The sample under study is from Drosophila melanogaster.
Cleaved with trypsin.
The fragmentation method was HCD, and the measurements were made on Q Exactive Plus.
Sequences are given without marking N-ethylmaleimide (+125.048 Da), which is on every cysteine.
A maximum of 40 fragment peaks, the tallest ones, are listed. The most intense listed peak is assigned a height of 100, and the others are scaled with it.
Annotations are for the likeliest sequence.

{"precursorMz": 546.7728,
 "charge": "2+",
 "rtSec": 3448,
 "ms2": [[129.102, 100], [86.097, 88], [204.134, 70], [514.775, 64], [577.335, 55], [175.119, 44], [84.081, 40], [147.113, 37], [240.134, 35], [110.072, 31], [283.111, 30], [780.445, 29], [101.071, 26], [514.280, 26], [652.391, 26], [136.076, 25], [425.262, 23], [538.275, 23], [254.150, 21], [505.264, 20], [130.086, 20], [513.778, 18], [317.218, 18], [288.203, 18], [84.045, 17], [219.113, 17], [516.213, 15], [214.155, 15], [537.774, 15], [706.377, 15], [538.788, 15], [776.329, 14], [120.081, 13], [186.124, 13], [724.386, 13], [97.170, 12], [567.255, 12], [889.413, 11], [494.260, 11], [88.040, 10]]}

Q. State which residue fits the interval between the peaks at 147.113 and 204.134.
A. Delta = 57.021; match: glycine (G) (residue mass 57.021).

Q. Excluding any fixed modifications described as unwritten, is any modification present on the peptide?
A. Yes; cyclisation to pyroglutamate on the N-terminus and oxidation on M3.

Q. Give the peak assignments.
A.
m/z 147.113: y1+ +K
m/z 204.134: y2+ +G
m/z 317.218: y3+ +L
m/z 577.335: y5+ +PY
m/z 706.377: y6+ +E
m/z 240.134: b2+ +(-17.03)-QK
m/z 516.213: b4+ +M(+15.99)E
m/z 776.329: b6+ +PY
m/z 889.413: b7+ +L
m/z 129.102: y1-H2O+
m/z 130.086: y1-NH3+
m/z 186.124: y2-H2O+
m/z 84.045: a1+
m/z 514.775: precursor-CH4SO++
m/z 537.774: precursor-H2O++
m/z 84.081: K-NH3 immonium
m/z 86.097: L/I immonium
m/z 101.071: Q immonium
m/z 136.076: Y immonium

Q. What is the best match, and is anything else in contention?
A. (-17.03)-QKM(+15.99)EPYLGK
Assignment confidence: 0.99
Not ruled out: none

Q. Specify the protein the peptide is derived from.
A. Proteasome-associated protein ECM29 homolog (CG8858, Q9V677), residues 1114 to 1122.